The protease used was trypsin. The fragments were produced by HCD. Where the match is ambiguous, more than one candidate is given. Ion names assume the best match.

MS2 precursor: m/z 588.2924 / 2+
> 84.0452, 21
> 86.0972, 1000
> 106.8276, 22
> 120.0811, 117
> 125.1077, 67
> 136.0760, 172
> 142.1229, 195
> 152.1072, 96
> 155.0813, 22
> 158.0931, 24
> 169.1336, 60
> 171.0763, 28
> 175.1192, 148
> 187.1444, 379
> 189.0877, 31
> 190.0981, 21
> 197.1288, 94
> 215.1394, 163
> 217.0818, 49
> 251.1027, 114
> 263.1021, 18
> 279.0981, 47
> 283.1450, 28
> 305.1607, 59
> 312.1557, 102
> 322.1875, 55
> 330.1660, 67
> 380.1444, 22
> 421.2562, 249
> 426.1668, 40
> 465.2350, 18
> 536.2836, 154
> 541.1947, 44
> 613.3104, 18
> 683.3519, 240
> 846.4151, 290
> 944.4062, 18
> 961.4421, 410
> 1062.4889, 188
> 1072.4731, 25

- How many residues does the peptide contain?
  It has 9 residues.

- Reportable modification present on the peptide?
  Modifications to report: none.

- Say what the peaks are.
  175.12 y1 +R | 322.19 y2 +F | 421.26 y3 +V | 536.28 y4 +D | 683.35 y5 +F | 846.42 y6 +Y | 961.44 y7 +D | 1062.49 y8 +T | 215.14 b2 +LT | 330.17 b3 +D | 158.09 y1-NH3 | 305.16 y2-NH3 | 197.13 b2-H2O | 312.16 b3-H2O | 187.14 a2 | 189.09 internal TD-CO | 217.08 internal TD | 251.10 internal DY-CO | 263.10 internal FD | 279.10 internal DY | 380.14 internal TDY | 426.17 internal DYF | 541.19 internal DYFD | 86.10 L/I immonium | 120.08 F immonium | 136.08 Y immonium

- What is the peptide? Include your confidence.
  LTDYFDVFR (prob. 0.99)

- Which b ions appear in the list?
  b2 and b3.

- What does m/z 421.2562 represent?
  Peak m/z 421.2562 -> y3: the last 3 residues (VFR), charge 1+.

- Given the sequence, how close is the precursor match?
  Taking 588.2902 as the calculated m/z, the error equals +3.7 ppm.

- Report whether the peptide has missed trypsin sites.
  Zero.